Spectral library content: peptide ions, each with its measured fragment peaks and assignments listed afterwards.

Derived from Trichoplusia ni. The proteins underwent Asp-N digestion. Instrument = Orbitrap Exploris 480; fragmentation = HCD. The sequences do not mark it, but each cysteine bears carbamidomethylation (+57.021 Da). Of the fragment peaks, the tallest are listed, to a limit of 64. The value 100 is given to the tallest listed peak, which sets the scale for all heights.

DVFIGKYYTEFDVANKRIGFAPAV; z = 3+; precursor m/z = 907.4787
120.08/100 imm(F);
129.10/29;
136.08/14 imm(Y);
141.10/24 internal AP-CO;
169.10/47 internal AP;
186.12/24 internal GK;
187.11/63 a2;
189.12/10 y2;
215.10/74 b2;
233.16/18;
286.18/77 y3;
299.21/6 internal IGK;
317.15/15;
362.17/91 b3;
475.26/11 b4;
621.87/6 y12++;
704.38/7;
752.91/6 y14++;
768.90/11;
787.09/6 y21+++;
823.44/14 b7;
830.50/20 y8;
836.45/14;
868.46/8;
949.50/19 y17++;
957.56/6;
958.59/7 y9;
981.00/7;
981.50/13;
986.50/7 b8;
1002.51/11;
1004.44/13;
1026.59/6;
1031.02/21 y18++;
1031.53/32 y18++ isotope;
1037.55/8;
1051.04/8;
1065.05/8;
1072.63/23 y10;
1095.08/9 y19++;
1111.58/11;
1115.58/9;
1117.52/7;
1122.09/8;
1123.58/46 y20++;
1143.66/29 y11;
1180.13/17 y21++;
1204.13/8;
1218.12/17 b21++;
1218.62/33 b21++ isotope;
1242.73/14 y12;
1253.66/9 y22++;
1264.59/7;
1265.59/8;
1270.68/8;
1357.77/16 y13;
1450.75/7;
1478.70/15 b12;
1504.83/14 y14;
1612.82/7;
1633.87/7 y15;
1734.92/10 y16;
1775.87/8;
1960.99/7
P(correct): 99%